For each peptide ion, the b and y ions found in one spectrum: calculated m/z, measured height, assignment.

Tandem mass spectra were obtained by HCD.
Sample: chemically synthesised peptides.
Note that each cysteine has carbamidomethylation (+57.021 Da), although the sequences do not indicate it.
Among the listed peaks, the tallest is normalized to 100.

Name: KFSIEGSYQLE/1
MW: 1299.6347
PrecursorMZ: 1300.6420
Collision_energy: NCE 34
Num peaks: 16
148.06 11 y_1
261.14 8 y_2
276.17 25 b_2
363.20 26 b_3
389.20 17 y_3
476.29 39 b_4
552.27 8 y_4
605.33 86 b_5
662.35 36 b_6
696.32 4 y_6
749.38 72 b_7
825.36 14 y_7
912.45 76 b_8
938.45 5 y_8
1040.50 100 b_9
1153.59 54 b_10

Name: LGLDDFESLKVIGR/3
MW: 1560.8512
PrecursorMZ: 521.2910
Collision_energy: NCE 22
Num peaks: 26
171.11 18 b_2
173.12 1 y_3^2
222.65 1 y_4^2
232.14 1 y_2
284.20 6 b_3
286.70 1 y_5^2
343.24 1 y_6^2
345.22 2 y_3
386.76 3 y_7^2
399.22 4 b_4
444.29 2 y_4
451.28 2 y_8^2
514.25 2 b_5
524.81 9 y_9^2
572.39 1 y_5
582.32 17 y_10^2
639.84 60 y_11^2
661.32 1 b_6
685.47 1 y_6
696.38 57 y_12^2
724.89 100 y_13^2
772.50 1 y_7
790.36 1 b_7
877.39 1 b_8
901.55 1 y_8
1217.64 1 b_11

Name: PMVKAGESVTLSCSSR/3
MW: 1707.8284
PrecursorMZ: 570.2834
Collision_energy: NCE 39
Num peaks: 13
175.12 72 y_1
229.10 23 b_2
328.17 12 b_3
349.18 14 y_3
400.70 25 b_8^2
455.23 5 y_8^2
509.21 33 y_4
596.25 100 y_5
709.33 49 y_6
713.37 5 b_7
810.38 62 y_7
899.47 7 b_9
1253.58 9 y_12

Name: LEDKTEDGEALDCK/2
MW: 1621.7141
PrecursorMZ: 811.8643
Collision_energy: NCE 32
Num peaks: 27
147.11 11 y_1
243.13 16 b_2
307.14 100 y_2
358.16 16 b_3
422.17 36 y_3
486.26 9 b_4
509.22 2 b_9^2
535.25 15 y_4
587.30 15 b_5
606.29 26 y_5
633.29 20 y_11^2
690.80 35 y_12^2
716.35 9 b_6
735.33 4 y_6
755.32 11 y_13^2
792.36 39 y_7
831.37 19 b_7
888.39 3 b_8
907.38 27 y_8
1017.44 5 b_9
1036.43 30 y_9
1088.47 9 b_10
1137.47 58 y_10
1201.56 4 b_11
1265.57 7 y_11
1316.59 21 b_12
1380.59 11 y_12

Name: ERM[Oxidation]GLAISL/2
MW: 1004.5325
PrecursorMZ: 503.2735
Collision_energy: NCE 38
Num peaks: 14
132.10 60 y_1
219.13 100 y_2
245.61 1 b_4^2
286.15 5 b_2
302.15 2 b_5^2
332.22 1 y_3
337.67 1 b_6^2
433.19 2 b_3
437.73 1 b_8^2
490.21 6 b_4
603.29 23 b_5
674.33 99 b_6
787.41 18 b_7
874.45 4 b_8